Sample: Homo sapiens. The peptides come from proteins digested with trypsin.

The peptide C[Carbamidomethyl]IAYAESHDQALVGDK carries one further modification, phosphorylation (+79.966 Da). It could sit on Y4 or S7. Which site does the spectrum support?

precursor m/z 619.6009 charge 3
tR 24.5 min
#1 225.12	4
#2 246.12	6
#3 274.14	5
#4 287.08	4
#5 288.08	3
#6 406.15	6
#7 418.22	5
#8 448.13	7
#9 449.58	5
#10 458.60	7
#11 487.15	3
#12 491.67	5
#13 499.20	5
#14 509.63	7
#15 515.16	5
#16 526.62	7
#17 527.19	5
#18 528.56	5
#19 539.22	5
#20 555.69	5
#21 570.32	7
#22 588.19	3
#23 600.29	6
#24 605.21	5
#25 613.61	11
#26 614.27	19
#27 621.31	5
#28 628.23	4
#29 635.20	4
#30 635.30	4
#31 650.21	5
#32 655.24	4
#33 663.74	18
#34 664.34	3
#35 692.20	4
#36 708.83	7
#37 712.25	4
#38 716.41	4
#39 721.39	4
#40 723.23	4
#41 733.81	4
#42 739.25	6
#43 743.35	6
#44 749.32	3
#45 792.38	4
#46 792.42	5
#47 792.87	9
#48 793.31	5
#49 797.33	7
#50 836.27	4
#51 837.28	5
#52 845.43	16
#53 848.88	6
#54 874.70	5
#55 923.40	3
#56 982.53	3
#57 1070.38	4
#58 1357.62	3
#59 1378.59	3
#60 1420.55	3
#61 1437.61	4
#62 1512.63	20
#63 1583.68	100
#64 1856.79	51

The modification is placed on Y4, which gives C[Carbamidomethyl]IAY[Phospho]AESHDQALVGDK. Modification at Y4 explains b4 at 588.19 and y12^2 at 635.30; modification at S7 does not.

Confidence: 98%
What each peak is: a2 at 246.12; y4 at 418.22; internal IAY[Phospho]A at 499.20; internal AY[Phospho]AE at 515.16; y14^3 at 528.56; b4 at 588.19; precursor-18^3 at 613.61; b10^2 at 628.23; y12^2 at 635.30; b11-17^2 at 655.24; b11^2 at 663.74; y8 at 845.43; y15^2 at 848.88; y13 at 1512.63; y14 at 1583.68; precursor at 1856.79